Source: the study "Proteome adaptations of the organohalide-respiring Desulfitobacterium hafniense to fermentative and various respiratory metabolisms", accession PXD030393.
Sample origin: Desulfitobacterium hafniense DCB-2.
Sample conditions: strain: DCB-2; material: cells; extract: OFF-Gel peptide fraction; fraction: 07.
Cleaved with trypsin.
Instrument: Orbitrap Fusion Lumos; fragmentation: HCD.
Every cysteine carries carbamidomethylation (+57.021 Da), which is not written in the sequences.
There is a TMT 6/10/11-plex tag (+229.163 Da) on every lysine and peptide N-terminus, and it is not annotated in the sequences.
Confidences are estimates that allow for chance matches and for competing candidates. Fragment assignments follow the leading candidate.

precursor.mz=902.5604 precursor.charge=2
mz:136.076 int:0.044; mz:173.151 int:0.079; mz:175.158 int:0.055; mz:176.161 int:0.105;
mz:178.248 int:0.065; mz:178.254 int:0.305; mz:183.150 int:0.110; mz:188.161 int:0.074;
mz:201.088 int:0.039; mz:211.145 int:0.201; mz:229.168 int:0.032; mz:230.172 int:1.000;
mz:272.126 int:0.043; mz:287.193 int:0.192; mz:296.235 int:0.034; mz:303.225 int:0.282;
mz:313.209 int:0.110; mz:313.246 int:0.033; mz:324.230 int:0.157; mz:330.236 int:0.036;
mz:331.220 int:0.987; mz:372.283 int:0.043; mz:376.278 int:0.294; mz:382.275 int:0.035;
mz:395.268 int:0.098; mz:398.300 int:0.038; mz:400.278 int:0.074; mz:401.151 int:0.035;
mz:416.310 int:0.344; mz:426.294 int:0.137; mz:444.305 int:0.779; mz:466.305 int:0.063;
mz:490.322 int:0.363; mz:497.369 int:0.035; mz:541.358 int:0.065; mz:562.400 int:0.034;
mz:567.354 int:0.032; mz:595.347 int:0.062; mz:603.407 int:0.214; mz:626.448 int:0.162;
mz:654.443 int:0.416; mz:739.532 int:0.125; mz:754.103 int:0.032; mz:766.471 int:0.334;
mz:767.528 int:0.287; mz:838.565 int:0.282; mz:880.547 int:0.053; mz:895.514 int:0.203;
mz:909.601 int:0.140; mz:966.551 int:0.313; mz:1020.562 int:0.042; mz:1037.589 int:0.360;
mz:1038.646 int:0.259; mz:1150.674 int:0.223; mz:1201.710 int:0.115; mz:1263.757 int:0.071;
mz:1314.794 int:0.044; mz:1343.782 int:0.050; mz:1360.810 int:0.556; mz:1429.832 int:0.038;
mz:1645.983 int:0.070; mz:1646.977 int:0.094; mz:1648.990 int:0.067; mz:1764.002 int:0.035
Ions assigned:
  136.076 imm. Y
  183.150 int LP-CO
  201.088 int AE
  211.145 int LP
  230.172 intact tag
  272.126 int AAE
  303.225 a(1)
  324.230 int LPL
  331.220 b(1)
  376.278 y(1)
  395.268 int PLLA
  416.310 a(2)
  426.294 b(2)-H2O
  444.305 b(2)
  466.305 int PLLAA
  490.322 y(2)
  541.358 b(3)
  595.347 int PLLAAE
  603.407 y(3)
  626.448 a(4)
  654.443 b(4)
  739.532 a(5)
  766.471 y(4)
  767.528 b(5)
  838.565 b(6)
  895.514 y(5)
  909.601 b(7)
  966.551 y(6)
  1020.562 y(7)-NH3
  1037.589 y(7)
  1038.646 b(8)
  1150.674 y(8)
  1201.710 b(9)
  1263.757 y(9)
  1314.794 b(10)
  1343.782 y(10)-NH3
  1360.810 y(10)
Interpretation: TLPLLAAEYLNK
Probability correct: 0.99
Monoisotopic mass: 1803.0912 Da | Matched intensity: 83% | Bonds covered: 11 of 11 | Source protein: Glutamate mutase epsilon subunit (glmE, B8FVK4) | Residues: 267-278 | Observed mass: 1803.106 Da